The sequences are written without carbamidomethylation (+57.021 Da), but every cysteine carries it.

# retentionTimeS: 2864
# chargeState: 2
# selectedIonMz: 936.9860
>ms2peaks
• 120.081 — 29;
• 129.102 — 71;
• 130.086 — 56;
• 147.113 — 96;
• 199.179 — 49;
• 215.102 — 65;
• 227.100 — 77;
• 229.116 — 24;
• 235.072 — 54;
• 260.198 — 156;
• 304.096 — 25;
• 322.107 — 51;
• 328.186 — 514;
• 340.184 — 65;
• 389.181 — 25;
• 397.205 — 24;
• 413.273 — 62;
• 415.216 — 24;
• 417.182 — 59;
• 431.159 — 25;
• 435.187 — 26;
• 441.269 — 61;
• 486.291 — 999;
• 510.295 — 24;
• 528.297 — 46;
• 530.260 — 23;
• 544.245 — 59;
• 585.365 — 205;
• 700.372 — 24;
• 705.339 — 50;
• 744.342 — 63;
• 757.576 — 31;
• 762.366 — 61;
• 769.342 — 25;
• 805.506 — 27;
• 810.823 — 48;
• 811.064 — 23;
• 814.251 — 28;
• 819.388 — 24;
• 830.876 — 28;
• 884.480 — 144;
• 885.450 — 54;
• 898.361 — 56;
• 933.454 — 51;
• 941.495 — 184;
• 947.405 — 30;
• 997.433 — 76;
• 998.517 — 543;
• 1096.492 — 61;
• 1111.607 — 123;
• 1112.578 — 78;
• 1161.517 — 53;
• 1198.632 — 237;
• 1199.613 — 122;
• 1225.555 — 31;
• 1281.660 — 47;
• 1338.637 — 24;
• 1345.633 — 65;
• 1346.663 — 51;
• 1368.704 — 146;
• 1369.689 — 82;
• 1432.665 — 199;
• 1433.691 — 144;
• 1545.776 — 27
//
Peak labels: 147.11 y1 +K, 260.20 y2 +L, 486.29 y4 +PE, 585.37 y5 +V, 884.48 y8 +PSD, 941.50 y9 +G, 998.52 y10 +G, 1111.61 y11 +L, 1198.63 y12 +S, 1545.78 y15 +ISM(+15.99), 215.10 b2 +VD, 328.19 b3 +I, 441.27 b4 +I, 528.30 b5 +S, 762.37 b7 +M(+15.99)S, 129.10 y1-H2O, 130.09 y1-NH3, 1281.66 y13-CH4SO, 1368.70 y14-CH4SO, 510.30 b5-H2O, 1369.69 b14-H2O, 413.27 a4, 229.12 internal DI, 235.07 internal SM(+15.99), 304.10 internal SM(+15.99)S-H2O, 322.11 internal SM(+15.99)S, 340.18 internal PEL
Proposed peptide: VDIISM(+15.99)SLGGPSDVPELK
Certainty: near certain, 99%
Theoretical neutral mass: 1871.9550 Da; Cleavages seen: 13 of 17; Protein's organism: Bacillus subtilis; Observed mass: 1871.957 Da; Order taken from the database: V1-D2, P11-D13, P15-E16

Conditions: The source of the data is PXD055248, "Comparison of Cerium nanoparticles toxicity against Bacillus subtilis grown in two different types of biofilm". The sample analysed here came from Bacillus subtilis. Recorded for this sample: strain: NCIB3610. The proteins underwent trypsin digestion. Acquisition instrument: Q Exactive.